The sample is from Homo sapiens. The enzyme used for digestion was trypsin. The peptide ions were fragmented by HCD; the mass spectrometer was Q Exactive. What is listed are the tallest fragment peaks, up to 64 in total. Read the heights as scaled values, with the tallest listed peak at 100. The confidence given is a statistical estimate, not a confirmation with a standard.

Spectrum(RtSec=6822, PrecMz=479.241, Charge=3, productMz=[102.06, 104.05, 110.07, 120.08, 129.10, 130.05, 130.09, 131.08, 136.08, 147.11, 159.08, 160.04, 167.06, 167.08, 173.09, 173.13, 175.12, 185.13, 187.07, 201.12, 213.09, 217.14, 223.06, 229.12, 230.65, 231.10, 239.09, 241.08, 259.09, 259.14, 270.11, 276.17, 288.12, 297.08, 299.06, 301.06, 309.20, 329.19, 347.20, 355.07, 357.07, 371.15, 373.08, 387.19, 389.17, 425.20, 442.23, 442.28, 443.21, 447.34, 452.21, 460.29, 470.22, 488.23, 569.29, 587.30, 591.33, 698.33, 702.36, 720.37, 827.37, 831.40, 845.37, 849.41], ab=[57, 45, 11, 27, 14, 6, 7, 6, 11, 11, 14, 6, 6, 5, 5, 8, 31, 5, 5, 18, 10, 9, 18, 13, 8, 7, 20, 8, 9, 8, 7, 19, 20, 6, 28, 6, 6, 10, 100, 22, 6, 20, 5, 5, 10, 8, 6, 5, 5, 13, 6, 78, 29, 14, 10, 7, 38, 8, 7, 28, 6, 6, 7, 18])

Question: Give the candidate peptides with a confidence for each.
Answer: TGETVVEEMIATR (prob. 99%)

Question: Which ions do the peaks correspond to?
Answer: 347.20 (y3), 460.29 (y4), 102.06 (Imm-E), 104.05 (Imm-M), 591.33 (y5), 175.12 (y1), 470.22 (b5-H2O), 720.37 (y6), 371.15 (b4-H2O), 288.12 (b3), 276.17 (y2), 201.12 (internal TV), 849.41 (y7), 159.08 (b2), 488.23 (b5), 229.12 (internal VE), 389.17 (b4), 213.09 (internal ET-H2O), 329.19 (y3-H2O), 569.29 (b6-H2O), 259.09 (internal EE), 173.13 (internal TV-CO), 698.33 (b7-H2O), 241.08 (internal EE-H2O), 230.65 (y4++), 259.14 (y2-NH3), 587.30 (b6), 270.11 (b3-H2O), 702.36 (y6-H2O), 231.10 (internal ET), 831.40 (y7-H2O), 827.37 (b8-H2O), 131.08 (a2), 442.28 (y4-H2O), 173.09 (internal AT), 387.19 (internal GETV), 187.07 (internal GE), 185.13 (internal IA)